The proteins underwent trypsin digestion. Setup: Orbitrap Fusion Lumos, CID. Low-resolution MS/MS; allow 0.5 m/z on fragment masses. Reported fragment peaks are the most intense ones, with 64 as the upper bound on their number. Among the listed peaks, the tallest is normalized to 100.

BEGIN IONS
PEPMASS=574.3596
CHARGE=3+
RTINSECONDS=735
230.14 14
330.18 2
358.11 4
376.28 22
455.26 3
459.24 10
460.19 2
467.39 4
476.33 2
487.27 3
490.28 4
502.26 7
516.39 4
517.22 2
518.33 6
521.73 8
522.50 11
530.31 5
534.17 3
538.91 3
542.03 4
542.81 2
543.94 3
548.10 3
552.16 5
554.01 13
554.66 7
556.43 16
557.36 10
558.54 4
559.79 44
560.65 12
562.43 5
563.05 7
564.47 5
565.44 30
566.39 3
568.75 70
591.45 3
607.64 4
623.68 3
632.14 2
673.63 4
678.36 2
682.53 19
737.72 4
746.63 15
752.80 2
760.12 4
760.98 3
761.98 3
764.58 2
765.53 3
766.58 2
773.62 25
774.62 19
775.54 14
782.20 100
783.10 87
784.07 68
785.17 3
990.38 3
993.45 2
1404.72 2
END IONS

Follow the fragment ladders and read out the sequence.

At charge 3+, a precursor m/z of 574.3596 gives a neutral mass of 1720.057 Da.

Start at 19.018 (water plus a proton) and follow the y series from the C-terminus:
y1 376.28: +357.26 = K(+229.16)
y? 490.28: +114.00 = perhaps N, or G + G
y? 591.45: +101.17 = T
y? 678.36: +86.91 = S
Whole peptide (MH+) minus the last y ion: 1042.70 = a stretch of undetermined residues

Starting from a proton (1.007), the b series reads from the N-terminus:
b1 358.11: +357.10 = Q with the terminal +229.16
b2 459.24: +101.13 = T
b3 530.31: +71.07 = A

The complement of y 678.36 lies 513.40 from b 530.31: maybe K(+229.16) + R; order not shown

Putting the steps together: (tmt)-QTA{513.40}ST{114.00}K(tmt). This is not a full sequence.

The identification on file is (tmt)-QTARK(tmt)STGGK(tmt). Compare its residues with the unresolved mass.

513.40 Da is RK(tmt), whose residues add up to 513.359.
114.00 Da is GG, whose residues add up to 114.043.
The whole peptide comes to 1720.056 Da, against 1720.057 measured.

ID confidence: 0.99
Marked peaks: b2(2+) 230.14, a1 330.18, b1 358.11, y1 376.28, b2 459.24, b2 M+1 460.19, y3 490.28, a3 502.26, y6(2+) 518.33, b5(2+) 522.50, b3 530.31, p-H2O(3+) 568.75, y4 591.45, y8(2+) 632.14, y5 678.36, y9(2+) 682.53